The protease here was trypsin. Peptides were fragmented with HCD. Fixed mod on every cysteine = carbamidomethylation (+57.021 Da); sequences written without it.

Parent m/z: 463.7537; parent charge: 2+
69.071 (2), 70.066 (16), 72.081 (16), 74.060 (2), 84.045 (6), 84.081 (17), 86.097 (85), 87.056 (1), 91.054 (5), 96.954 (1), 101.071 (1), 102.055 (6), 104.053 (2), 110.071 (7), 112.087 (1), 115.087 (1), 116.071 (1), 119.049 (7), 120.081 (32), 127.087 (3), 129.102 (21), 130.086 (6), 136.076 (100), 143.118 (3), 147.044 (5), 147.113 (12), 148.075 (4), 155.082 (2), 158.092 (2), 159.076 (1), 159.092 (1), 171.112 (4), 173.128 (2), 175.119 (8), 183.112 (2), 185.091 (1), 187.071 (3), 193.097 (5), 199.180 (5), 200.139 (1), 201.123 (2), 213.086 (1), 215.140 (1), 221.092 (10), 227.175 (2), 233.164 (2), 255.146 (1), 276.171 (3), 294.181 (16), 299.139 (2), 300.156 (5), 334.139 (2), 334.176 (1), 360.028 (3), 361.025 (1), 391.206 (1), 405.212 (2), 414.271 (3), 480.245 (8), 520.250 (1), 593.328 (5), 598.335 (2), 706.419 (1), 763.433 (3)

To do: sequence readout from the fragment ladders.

Precursor m/z = 463.7537, charge = 2+, neutral mass = 925.493 Da.

The y ladder begins at 19.018 (water plus a proton) and is read from the C-terminus:
y1 147.113: +128.095 = K
y2 294.181: +147.068 = F
y(n) 480.245: +186.064 = a gap that could be W, or A + D, or E + G
y(n) 593.328: +113.083 = L/I
y(n) 706.419: +113.091 = L/I
y(n) 763.433: +57.014 = G
Step from the final y ion to the whole peptide (MH+): 163.07 = Y

b-ion ladder, read starting at the N-terminus, from a single proton (1.007):
b2 221.092: +220.085 = a gap that could be G + Y
b3 334.176: +113.084 = L/I

That gives YGLL(186.064 Da)FK; these steps do not settle the rest. Mass does not tell L from I, so L stands for either.

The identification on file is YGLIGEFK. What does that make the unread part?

The gap of 186.064 is GE, calculated 186.064.
The peptide's calculated mass is 925.491 Da.

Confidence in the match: confident, 99%
Annotated peaks:
mz,ion
84.045,E-H2O immonium
84.081,K-NH3 immonium
86.097,L/I immonium
102.055,E immonium
120.081,F immonium
129.102,y1-H2O
130.086,y1-NH3
136.076,Y immonium
143.118,GL-CO internal
147.113,y1
159.076,GE-CO internal
171.112,GL internal
187.071,GE internal
193.097,a2
199.180,LI-CO internal
221.092,b2
227.175,LI internal
276.171,y2-H2O
294.181,y2
300.156,IGE internal
334.139,GEF internal
334.176,b3
405.212,y3-H2O
480.245,y4
593.328,y5
706.419,y6
763.433,y7